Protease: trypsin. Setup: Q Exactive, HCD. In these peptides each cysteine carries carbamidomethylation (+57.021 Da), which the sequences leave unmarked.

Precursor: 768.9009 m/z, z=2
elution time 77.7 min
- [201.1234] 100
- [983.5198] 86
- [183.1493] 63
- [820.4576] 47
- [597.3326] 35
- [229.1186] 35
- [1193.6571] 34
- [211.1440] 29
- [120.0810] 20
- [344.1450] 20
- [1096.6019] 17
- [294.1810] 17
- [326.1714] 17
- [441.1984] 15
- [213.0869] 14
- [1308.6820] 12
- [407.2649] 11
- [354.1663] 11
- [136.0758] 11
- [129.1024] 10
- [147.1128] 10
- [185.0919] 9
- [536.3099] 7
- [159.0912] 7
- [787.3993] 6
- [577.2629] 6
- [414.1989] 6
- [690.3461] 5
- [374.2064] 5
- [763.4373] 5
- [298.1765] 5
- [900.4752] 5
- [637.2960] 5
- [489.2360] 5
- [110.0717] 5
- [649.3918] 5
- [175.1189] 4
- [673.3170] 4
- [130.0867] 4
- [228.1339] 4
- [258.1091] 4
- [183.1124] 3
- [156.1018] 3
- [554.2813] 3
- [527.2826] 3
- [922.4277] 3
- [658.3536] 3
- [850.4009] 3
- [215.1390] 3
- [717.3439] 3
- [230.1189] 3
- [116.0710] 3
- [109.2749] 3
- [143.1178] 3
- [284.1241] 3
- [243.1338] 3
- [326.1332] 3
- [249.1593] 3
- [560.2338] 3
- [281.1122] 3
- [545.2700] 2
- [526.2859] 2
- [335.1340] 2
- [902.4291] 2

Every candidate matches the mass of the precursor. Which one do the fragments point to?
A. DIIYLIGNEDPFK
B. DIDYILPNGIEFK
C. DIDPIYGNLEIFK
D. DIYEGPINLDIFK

Chosen: C (DIDPIYGNLEIFK). The matched b and y ions number 4 for A, 8 for B, 17 for C and 6 for D.

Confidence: very high, 99%
Matched peaks: a2 = 201.1234, y8 = 983.5198, internal-PI-28 = 183.1493, y7 = 820.4576, y10^2 = 597.3326, b2 = 229.1186, y10 = 1193.6571, internal-PI = 211.1440, immonium F = 120.0810, b3 = 344.1450, y9 = 1096.6019, y2 = 294.1810, internal-IDP = 326.1714, b4 = 441.1984, internal-DP = 213.0869, y11 = 1308.6820, y3 = 407.2649, immonium Y = 136.0758, y1-18 = 129.1024, y1 = 147.1128, internal-DP-28 = 185.0919, y4 = 536.3099, internal-GNLE = 414.1989, internal-PIY = 374.2064, y6 = 763.4373, internal-DPIY = 489.2360, y5 = 649.3918, y1-17 = 130.0867, internal-NL = 228.1339, b5 = 554.2813, internal-PIYGNL = 658.3536, internal-LE-28 = 215.1390, b6 = 717.3439, internal-LE = 243.1338, b3-18 = 326.1332, internal-PIYGN = 545.2700, a5 = 526.2859, internal-YGN = 335.1340